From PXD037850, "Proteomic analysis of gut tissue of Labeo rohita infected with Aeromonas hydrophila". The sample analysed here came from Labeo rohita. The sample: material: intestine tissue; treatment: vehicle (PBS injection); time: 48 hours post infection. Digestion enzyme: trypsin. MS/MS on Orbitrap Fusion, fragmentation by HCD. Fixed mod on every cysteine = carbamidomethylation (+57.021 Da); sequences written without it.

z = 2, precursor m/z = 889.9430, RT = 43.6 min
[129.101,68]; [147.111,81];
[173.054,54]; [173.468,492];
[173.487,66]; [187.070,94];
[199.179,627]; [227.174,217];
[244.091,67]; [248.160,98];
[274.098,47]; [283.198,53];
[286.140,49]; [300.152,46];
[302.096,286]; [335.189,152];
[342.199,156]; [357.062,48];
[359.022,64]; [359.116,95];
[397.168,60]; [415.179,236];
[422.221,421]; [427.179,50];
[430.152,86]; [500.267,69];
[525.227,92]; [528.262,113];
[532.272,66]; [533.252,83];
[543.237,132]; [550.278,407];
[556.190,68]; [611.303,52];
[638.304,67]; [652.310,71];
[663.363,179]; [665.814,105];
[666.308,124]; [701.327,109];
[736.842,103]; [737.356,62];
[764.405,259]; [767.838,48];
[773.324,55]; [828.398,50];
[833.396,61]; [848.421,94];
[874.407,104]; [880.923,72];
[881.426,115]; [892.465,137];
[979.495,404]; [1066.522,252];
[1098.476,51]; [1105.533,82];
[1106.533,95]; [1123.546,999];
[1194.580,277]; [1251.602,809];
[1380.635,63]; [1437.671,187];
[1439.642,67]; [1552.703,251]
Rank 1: LLDGEGAGSSQTIQSSTK
Match confidence: firm, 99%
PTMs: none
Theoretical neutral mass: 1777.8694 Da
Precursor error: +1.2 ppm
Bonds covered: 17 of 17
Source protein: Type I cytoskeletal 13-like protein (ROHU_035634, A0A498NRP5)
Species: Labeo rohita
Precursor neutral mass: 1777.871 Da
Peak assignments:
mz,ion
147.111,y1
248.160,y2
335.189,y3
422.221,y4
550.278,y5
663.363,y6
764.405,y7
892.465,y8
979.495,y9
1066.522,y10
1123.546,y11
1194.580,y12
1251.602,y13
1380.635,y14
1437.671,y15
1552.703,y16
833.396,y17^2
227.174,b2
342.199,b3
528.262,b5
129.101,y1-18
532.272,y5-18
533.252,y5-17
1105.533,y11-18
1106.533,y11-17
767.838,y16-18^2
638.304,b7-18
199.179,a2
500.267,a5
880.923,precursor-18^2
881.426,precursor-17^2
173.054,int. DG
187.070,int. GE
244.091,int. GEG
302.096,int. DGE
359.116,int. DGEG
415.179,int. LDGE